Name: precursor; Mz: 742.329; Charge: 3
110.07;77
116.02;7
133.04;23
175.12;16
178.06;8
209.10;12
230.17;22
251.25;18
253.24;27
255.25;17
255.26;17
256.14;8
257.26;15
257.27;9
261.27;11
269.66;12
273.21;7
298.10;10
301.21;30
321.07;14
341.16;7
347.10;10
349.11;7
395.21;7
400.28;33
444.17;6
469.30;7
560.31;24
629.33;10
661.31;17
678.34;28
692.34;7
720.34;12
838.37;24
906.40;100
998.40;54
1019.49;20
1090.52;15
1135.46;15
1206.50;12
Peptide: (tmt)-AVC(cam)C(cam)ADLAHC(cam)C(cam)PWGYR, firm
PTMs: a TMT 6/10/11-plex tag on the N-terminus, carbamidomethylation on C3, carbamidomethylation on C4, carbamidomethylation on C10 and carbamidomethylation on C11
Molecular formula: C91[13C]4H142N27[15N]O26S4
Cleavages seen: 12 of 15
Fragment matches: 110.07 (imm. H) | 133.04 (imm. C(cam)) | 175.12 (y1) | 209.10 (AH internal) | 230.17 (tag ion) | 273.21 (a1) | 298.10 (HC(cam) internal) | 301.21 (b1) | 321.07 (C(cam)C(cam) internal) | 341.16 (PWG internal) | 347.10 (C(cam)AD internal) | 395.21 (y3) | 400.28 (b2) | 444.17 (C(cam)PW internal) | 560.31 (b3) | 661.31 (y5-NH3) | 678.34 (y5) | 692.34 (a4) | 720.34 (b4) | 838.37 (y6) | 906.40 (b6) | 998.40 (y7) | 1019.49 (b7) | 1090.52 (b8) | 1135.46 (y8) | 1206.50 (y9)

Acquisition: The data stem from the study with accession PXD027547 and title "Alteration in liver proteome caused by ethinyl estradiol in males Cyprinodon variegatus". The biological source of the sample is Cyprinodon variegatus. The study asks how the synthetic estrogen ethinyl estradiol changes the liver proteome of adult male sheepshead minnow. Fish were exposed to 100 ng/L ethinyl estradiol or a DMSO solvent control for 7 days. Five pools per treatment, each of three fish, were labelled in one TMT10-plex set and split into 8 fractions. Protease for the digest: trypsin. Spectra from LTQ Orbitrap Elite.